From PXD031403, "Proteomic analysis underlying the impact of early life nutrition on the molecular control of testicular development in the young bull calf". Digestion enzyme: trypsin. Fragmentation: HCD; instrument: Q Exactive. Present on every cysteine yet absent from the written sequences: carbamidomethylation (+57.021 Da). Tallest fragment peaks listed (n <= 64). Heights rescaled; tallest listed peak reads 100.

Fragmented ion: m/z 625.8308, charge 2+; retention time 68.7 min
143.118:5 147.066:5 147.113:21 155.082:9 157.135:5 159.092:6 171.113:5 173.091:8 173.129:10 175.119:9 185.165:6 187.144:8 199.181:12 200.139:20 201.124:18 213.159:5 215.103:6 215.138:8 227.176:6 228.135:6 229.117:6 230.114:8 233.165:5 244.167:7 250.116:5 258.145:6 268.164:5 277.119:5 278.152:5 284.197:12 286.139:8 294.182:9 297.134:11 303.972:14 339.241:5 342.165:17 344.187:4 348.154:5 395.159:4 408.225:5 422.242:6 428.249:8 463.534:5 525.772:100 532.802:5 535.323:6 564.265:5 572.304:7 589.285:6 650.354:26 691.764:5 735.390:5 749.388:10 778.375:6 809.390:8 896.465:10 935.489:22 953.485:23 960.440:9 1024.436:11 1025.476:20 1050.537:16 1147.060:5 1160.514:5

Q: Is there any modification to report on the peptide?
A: Nope.

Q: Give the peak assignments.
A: 147.113 y(1) | 294.182 y(2) | 408.225 y(3) | 749.388 y(6) | 896.465 y(7) | 953.485 y(8) | 1050.537 y(9) | 525.772 y(9)++ | 201.124 b(2) | 173.129 a(2)

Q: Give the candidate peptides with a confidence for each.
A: ISPGFNNLNFK 99%

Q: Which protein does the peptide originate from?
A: TLC domain containing 4 (TLCD4, A0AAA9TFT5), residues 34 to 44.

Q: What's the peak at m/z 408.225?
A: mz=408.225; ion=y(3); description=the last 3 residues (NFK), charge 1+

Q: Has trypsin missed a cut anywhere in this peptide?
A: There are none.

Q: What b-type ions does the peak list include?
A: b2.